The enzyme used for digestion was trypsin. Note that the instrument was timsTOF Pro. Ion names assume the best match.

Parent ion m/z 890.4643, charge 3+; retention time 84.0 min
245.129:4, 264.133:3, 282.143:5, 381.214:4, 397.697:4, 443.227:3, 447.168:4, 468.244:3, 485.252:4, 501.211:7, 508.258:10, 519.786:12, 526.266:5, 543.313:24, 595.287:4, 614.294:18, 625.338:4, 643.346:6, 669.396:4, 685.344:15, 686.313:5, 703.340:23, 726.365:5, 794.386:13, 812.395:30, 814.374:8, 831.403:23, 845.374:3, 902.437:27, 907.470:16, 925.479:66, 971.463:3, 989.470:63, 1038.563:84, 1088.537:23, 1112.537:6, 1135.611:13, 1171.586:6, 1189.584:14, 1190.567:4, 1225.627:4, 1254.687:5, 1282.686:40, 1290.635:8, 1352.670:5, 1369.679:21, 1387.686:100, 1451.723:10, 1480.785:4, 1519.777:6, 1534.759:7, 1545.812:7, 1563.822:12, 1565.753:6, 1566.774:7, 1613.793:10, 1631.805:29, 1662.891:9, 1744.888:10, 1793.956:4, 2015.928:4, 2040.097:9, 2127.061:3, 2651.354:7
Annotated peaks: {"543.31": "y5", "703.34": "y6", "831.40": "y7", "902.44": "y8", "989.47": "y9", "1088.54": "y10", "1189.58": "y11", "1290.64": "y12", "1387.69": "y13", "1534.76": "y14", "1631.81": "y15", "1744.89": "y16", "614.29": "b6", "812.40": "b8", "925.48": "b9", "1038.56": "b10", "1135.61": "b11", "1282.69": "b12", "1480.79": "b14", "2127.06": "b20", "686.31": "y6-17", "814.37": "y7-17", "971.46": "y9-18", "1369.68": "y13-18", "1613.79": "y15-18", "794.39": "b8-18", "907.47": "b9-18", "1563.82": "b15-18", "1662.89": "b16-18", "1254.69": "a12", "245.13": "internal-PF", "443.23": "internal-PFPT", "447.17": "internal-SAQC[Carbamidomethyl]", "501.21": "internal-PGMSQ", "643.35": "internal-PFPTTV", "669.40": "internal-PTILPF"}
Peptide call: IPGMSQPTILPFPTTVSAQC[Carbamidomethyl]PAEVK (0.99)
Theoretical neutral mass: 2668.3604 Da | Precursor error: +4.0 ppm | Backbone bonds with an ion: 14 of 24
Further peaks fit a co-eluting peptide: LVNPEIFEYSGVWPK (2+, m/z 889.46): y9 1112.54, y10 1225.63, y12 1451.72, y13 1565.75